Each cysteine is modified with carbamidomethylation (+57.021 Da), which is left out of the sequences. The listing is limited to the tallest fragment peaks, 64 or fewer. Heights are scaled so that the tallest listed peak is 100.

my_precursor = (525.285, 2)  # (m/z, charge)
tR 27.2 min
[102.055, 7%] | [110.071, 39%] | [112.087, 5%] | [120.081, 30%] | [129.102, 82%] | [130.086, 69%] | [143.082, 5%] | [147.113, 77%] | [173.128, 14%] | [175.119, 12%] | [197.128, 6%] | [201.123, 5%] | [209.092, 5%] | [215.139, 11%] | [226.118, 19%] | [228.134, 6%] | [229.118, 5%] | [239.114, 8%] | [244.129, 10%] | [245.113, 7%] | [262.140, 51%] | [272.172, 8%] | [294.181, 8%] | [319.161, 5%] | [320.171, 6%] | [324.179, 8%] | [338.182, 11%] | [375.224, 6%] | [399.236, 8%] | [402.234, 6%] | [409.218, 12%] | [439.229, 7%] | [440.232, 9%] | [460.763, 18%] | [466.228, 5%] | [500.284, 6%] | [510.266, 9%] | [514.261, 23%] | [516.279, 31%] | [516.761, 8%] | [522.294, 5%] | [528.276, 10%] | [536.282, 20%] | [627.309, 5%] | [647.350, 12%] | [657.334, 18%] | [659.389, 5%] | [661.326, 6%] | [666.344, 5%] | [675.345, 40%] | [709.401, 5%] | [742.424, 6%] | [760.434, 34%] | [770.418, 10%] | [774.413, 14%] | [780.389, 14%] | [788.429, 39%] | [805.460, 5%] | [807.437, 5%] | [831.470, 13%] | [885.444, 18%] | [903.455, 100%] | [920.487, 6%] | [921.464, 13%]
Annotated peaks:
147.11 → y1+
262.14 → y2+
375.22 → y3+
522.29 → y4+
807.44 → y6+
460.76 → y7++
399.24 → b3+
528.28 → b4+
675.35 → b5+
788.43 → b6+
903.46 → b7+
129.10 → y1-H2O+
130.09 → y1-NH3+
244.13 → y2-H2O+
245.11 → y2-NH3+
510.27 → b4-H2O+
657.33 → b5-H2O+
770.42 → b6-H2O+
885.44 → b7-H2O+
102.06 → a1+
215.14 → a2+
500.28 → a4+
647.35 → a5+
760.43 → a6+
516.28 → precursor-H2O++
201.12 → internal LD-CO
229.12 → internal LD
112.09 → immonium R-NH3
120.08 → immonium F
Suggested sequence: ELREFLDK - near certain, 99%
Theoretical neutral mass: 1048.5553 Da; Matched intensity: 68%; Backbone bonds with an ion: 7 of 7; Protein match: Vacuolar protein sorting-associated protein 33A (VPS33A, Q96AX1); Protein positions: 22-29; Species: Homo sapiens

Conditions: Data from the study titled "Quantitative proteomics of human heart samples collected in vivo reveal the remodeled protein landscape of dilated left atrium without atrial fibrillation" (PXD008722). Species of origin: Homo sapiens. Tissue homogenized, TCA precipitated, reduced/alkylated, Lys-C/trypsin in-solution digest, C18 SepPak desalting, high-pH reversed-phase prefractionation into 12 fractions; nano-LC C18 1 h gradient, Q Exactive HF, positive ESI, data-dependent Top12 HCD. Conditions of this sample: material: right atrium biopsy; clinical group: mitral valve regurgitation; fraction: 1. Digest: trypsin. For these spectra the fragmentation method was HCD.